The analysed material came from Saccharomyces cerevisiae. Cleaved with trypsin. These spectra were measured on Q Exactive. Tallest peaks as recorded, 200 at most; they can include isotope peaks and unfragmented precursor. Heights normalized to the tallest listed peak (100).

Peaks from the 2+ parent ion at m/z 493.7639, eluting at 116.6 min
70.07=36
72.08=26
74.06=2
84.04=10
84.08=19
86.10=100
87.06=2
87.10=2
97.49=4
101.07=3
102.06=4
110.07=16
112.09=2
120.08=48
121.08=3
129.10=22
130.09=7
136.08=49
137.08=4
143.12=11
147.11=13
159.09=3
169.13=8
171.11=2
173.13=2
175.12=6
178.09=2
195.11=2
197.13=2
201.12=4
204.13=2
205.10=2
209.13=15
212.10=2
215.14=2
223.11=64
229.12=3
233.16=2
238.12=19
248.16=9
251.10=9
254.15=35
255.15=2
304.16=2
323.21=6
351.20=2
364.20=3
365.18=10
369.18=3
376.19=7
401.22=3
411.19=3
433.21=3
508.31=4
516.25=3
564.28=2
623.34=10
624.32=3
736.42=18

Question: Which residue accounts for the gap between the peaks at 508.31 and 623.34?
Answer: The residue mass of aspartate (D) is 115.03, which matches the gap of 115.03.

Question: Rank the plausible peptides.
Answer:
1. SYIDFLTK - very high

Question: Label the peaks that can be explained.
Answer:
ion	m/z
y1	147.11
y2	248.16
y4	508.31
y5	623.34
y6	736.42
b2	251.10
y1-H2O	129.10
y1-NH3	130.09
a2	223.11
int. LT-H2O	197.13
int. ID-CO	201.12
int. LT	215.14
int. ID	229.12
int. IDF	376.19
immonium T	74.06
immonium K-NH3	84.08
immonium L/I	86.10
immonium F	120.08
immonium Y	136.08
immonium L/I 13C	87.10
immonium F 13C	121.08
immonium Y 13C	137.08

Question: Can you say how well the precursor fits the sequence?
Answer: Calculation gives m/z 493.7633, hence an error of +1.2 ppm.

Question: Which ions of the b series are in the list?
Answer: b2.